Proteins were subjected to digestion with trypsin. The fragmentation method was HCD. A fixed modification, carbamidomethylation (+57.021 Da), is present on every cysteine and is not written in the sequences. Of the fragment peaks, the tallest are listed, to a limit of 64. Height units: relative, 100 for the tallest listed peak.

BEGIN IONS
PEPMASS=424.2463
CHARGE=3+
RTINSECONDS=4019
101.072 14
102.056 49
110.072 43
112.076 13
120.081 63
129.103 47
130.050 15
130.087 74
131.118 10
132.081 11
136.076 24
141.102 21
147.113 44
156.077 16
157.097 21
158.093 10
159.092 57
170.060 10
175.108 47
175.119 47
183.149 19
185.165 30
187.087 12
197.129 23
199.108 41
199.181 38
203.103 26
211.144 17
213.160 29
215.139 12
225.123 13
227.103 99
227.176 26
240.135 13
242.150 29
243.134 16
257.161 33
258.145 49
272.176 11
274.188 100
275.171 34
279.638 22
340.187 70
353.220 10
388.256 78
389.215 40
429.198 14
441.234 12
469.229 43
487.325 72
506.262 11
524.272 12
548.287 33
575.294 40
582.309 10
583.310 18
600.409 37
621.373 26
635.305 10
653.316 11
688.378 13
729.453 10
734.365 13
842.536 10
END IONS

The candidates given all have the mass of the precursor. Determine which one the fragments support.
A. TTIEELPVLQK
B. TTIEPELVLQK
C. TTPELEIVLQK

C - TTPELEIVLQK.

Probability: 0.99
Peaks accounted for: 147.113 y1 | 275.171 y2 | 388.256 y3 | 487.325 y4 | 600.409 y5 | 729.453 y6 | 842.536 y7 | 203.103 b2 | 429.198 b4 | 129.103 y1-H2O | 130.087 y1-NH3 | 257.161 y2-H2O | 258.145 y2-NH3 | 524.272 b5-H2O | 653.316 b6-H2O | 175.108 a2 | 340.187 int. PEL | 441.234 int. TPEL | 469.229 int. PELE | 101.072 Imm-Q | 102.056 Imm-E